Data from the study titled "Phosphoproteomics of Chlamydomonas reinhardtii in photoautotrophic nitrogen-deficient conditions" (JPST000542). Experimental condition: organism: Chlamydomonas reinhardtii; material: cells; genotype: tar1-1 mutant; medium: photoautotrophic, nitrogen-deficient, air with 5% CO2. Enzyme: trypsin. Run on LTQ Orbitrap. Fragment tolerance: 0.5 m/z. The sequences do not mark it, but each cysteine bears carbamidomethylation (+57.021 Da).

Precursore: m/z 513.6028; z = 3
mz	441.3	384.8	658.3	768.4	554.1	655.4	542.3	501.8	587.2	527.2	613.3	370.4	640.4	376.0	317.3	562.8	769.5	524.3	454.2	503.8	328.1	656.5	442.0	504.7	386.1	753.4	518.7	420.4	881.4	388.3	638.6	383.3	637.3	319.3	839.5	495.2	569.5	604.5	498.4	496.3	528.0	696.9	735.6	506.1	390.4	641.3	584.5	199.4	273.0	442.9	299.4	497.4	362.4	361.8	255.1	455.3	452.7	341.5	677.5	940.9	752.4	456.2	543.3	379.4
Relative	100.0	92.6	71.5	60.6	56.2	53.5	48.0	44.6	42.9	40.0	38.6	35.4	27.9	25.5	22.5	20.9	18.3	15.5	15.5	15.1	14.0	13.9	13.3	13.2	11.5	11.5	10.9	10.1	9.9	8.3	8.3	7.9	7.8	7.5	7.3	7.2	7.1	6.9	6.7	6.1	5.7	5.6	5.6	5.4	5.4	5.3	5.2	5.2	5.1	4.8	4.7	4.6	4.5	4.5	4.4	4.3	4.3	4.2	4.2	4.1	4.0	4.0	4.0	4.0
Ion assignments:
587.2 → y5
658.3 → y6 +A
386.1 → y7^2+ +L
655.4 → b6
768.4 → b7 +L
384.8 → b7^2+
881.4 → b8 +L
441.3 → b8^2+
527.2 → b10^2+ +AT
562.8 → b11^2+ +A
613.3 → b12^2+ +T
696.9 → b13^2+ +S[Phospho]
317.3 → y3-H3PO4
388.3 → y4-H3PO4
640.4 → y6-H2O
637.3 → b6-H2O
376.0 → b7-H2O^2+
554.1 → b11-H2O^2+
328.1 → a3 or b6^2+
518.7 → b10-H2O^2+ or b10-NH3^2+
656.5 → b6 isotope
769.5 → b7 isotope
Best candidate: RQAIGELLATATS[Phospho]K
P(correct): 75%
Not ruled out: RQAIGELLATAT[Phospho]SK - 20%